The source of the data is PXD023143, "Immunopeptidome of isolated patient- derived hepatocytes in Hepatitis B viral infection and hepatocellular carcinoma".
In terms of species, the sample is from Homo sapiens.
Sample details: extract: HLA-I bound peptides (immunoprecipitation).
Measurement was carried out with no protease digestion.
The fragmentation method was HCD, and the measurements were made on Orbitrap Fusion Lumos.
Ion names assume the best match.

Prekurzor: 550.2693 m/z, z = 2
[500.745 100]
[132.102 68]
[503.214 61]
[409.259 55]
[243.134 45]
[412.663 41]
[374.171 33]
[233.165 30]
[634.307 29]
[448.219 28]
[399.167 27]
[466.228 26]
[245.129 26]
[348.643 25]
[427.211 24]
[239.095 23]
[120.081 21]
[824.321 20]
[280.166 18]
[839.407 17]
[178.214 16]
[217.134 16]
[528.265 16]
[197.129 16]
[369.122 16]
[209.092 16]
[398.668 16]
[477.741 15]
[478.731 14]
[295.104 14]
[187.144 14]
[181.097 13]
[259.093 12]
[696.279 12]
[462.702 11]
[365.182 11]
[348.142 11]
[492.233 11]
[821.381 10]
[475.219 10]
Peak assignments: 132.10: y1 +L, 634.31: y5, 209.09: b2 +[Gln->pyro-Glu]-QP, 365.18: b4 +VG, 466.23: b5 +T, 243.13: y2-18, 448.22: b5-18, 821.38: b8-18, 181.10: a2, 280.17: a3, 374.17: PFE internal, 475.22: TPFE internal, 503.21: PFEE internal, 120.08: Imm-F
Best match: [Gln->pyro-Glu]-QPVGTPFEEL
Match confidence: very strong
Other possibilities: none
Elemental formula: C51H74N10O17; Precursor mass error: +0.6 ppm; Bonds covered: 4 of 9; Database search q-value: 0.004; Residues the ladder does not order: Q1-P2, V3-G4, P6-E9